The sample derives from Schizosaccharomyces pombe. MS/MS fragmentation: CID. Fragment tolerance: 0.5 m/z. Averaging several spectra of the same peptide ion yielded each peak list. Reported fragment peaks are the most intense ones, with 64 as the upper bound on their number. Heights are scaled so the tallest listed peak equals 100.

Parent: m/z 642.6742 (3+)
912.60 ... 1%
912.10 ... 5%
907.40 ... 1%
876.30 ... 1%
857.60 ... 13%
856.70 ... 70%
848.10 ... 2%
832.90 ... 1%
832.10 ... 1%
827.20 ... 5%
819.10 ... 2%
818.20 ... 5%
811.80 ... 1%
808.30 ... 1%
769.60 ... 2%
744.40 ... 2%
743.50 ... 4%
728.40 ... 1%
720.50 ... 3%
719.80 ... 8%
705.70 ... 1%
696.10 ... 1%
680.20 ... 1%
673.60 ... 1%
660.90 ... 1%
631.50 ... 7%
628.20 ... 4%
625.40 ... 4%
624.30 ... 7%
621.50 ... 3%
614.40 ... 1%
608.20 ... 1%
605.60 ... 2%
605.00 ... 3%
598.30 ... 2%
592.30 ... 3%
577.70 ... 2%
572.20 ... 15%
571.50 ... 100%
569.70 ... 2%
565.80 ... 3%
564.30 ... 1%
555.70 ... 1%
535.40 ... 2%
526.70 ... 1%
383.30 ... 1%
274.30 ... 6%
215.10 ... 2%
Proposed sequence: ITPEQYLSHLLNQDVR (99%)
Modified residues: none
Molecular formula: C85H136N24O27
Calculated monoisotopic mass: 1925.0007 Da
Matched intensity: 65%
Backbone bonds with an ion: 5 of 15
Protein match: Exosome complex component rrp43 (rrp43, Q10205)
Location: 20-35
Species: Schizosaccharomyces pombe
Stretches of unproven order: I1-T2, P3-E4, Q5-H9, N12-D14, V15-R16
Explained peaks: 571.50: y_14^3+, 856.70: y_14^2+, 631.50: y_5, 274.30: y_2, 818.20: b_14-H2O^2+, 827.20: b_14^2+, 743.50: y_12^2+, 215.10: b_2, 535.40: b_9^2+